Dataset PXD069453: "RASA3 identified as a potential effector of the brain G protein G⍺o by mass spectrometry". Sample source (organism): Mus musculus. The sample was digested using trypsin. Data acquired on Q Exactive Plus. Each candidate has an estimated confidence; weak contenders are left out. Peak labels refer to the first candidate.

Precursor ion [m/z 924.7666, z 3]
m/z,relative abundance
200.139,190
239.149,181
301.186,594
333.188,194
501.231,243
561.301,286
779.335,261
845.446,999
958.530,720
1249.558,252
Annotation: 845.446 is y8, 958.530 is y9, 561.301 is y5, 779.335 is b6, 1249.558 is y22-H2O^2, 501.231 is b4, 333.188 is y3, 239.149 is b2-H2O
Peptide matches:
1. KQEDFMTTM[+15.9949]DANEEKINAVVETGR [0.70]
2. KQEDFM[+15.9949]TTMDANEEKINAVVETGR [0.20]
These differ only in where the modification sits.
From protein: Spectrin beta chain, non-erythrocytic 1 (Sptbn1, Q62261)
Taxon: Mus musculus